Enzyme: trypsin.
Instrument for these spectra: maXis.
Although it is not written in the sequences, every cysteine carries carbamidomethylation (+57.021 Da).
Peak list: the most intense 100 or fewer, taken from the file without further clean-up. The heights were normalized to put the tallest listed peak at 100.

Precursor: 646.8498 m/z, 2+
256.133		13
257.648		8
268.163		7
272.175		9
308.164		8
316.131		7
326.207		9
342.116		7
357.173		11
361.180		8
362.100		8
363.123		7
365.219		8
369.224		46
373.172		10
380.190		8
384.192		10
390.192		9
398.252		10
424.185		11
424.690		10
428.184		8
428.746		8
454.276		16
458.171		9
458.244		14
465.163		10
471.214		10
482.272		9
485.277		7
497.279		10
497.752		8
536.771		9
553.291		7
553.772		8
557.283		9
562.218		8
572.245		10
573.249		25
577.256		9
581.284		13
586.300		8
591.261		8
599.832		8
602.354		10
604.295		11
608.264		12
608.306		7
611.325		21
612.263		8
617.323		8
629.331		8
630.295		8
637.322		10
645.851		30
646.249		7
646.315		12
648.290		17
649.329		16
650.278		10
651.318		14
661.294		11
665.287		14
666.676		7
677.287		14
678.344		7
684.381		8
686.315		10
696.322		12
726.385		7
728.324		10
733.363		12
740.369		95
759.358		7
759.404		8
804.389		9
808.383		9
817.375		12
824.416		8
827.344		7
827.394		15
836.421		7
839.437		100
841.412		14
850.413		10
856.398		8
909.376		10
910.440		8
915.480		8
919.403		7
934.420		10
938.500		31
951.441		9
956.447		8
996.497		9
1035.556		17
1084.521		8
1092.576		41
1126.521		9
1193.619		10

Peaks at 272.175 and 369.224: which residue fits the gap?
Gap 97.049: proline (P), residue mass 97.053.

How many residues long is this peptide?
The peptide has 12 residues.

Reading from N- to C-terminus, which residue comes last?
Arginine, written R.

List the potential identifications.
* VTGPVVENQPPR (confidence 99%)

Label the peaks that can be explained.
y2 272.175, y3 369.224, y4 497.279, y5 611.325, y6 740.369, y7 839.437, y8 938.500, y9 1035.556, y10 1092.576, y11 1193.619

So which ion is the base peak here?
m/z 839.437, ion y7, the last 7 residues (VENQPPR), charge 1+.

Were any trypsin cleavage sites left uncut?
Missed sites: 0.

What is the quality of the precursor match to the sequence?
m/z (calc) = 646.8515; error = -2.6 ppm.

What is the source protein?
Phytochrome A (PHYA, P14712), residues 51 to 62.